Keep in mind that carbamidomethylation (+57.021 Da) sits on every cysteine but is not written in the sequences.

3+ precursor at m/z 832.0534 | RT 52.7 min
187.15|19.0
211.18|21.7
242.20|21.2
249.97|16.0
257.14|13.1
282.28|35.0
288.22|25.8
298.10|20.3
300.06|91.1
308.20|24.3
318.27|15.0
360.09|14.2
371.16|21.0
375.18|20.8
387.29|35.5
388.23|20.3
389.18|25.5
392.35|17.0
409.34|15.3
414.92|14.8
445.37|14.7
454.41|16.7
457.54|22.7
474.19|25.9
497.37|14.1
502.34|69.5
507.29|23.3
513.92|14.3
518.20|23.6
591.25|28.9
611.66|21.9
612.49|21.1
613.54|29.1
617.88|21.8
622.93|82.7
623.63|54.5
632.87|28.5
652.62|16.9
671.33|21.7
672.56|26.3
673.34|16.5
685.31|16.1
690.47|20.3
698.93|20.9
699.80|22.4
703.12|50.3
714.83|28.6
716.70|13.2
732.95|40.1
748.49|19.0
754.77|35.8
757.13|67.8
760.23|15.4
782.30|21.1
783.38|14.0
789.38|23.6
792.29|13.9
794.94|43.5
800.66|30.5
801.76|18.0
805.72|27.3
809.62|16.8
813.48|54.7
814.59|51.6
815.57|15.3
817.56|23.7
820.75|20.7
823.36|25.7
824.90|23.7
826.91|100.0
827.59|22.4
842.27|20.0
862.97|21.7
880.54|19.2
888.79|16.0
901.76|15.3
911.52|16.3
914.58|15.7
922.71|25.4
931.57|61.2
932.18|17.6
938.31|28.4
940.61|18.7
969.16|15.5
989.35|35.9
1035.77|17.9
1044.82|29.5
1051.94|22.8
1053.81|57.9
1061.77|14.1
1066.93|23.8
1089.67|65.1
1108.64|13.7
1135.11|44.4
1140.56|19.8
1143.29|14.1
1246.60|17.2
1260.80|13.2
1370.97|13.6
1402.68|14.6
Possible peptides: {"DTTAEDGTDARNYGNLQGLPETR": "99%"}
Modifications: none
Theoretical neutral mass: 2493.1368 Da
Matched intensity: 20%
Bonds covered: 10 of 22
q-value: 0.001
Neutral mass: 2493.138 Da
Peak annotations: 318.27 is b3 | 371.16 is b4-H2O | 389.18 is b4 | 457.54 is y8++ | 502.34 is y4 | 518.20 is b5 | 672.56 is y6 or y12-H2O++ | 690.47 is b7 | 703.12 is y19+++ | 794.94 is y14++ | 800.66 is y7 | 801.76 is y7 isotope | 931.57 is y17++ | 940.61 is b18++ | 989.35 is y18++ | 1053.81 is y19++

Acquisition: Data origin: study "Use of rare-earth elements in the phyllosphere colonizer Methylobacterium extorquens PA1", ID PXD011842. Source species: Methylorubrum extorquens PA1. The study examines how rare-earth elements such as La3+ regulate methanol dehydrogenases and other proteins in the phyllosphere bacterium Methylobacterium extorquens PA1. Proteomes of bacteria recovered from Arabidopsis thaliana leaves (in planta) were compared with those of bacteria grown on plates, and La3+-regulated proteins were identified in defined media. Sample conditions: strain: PA1; material: bacterial cells. enzyme=trypsin. Spectra were recorded on Orbitrap Fusion using HCD fragmentation. Fragments were measured at unit resolution, so match them within 0.5 m/z.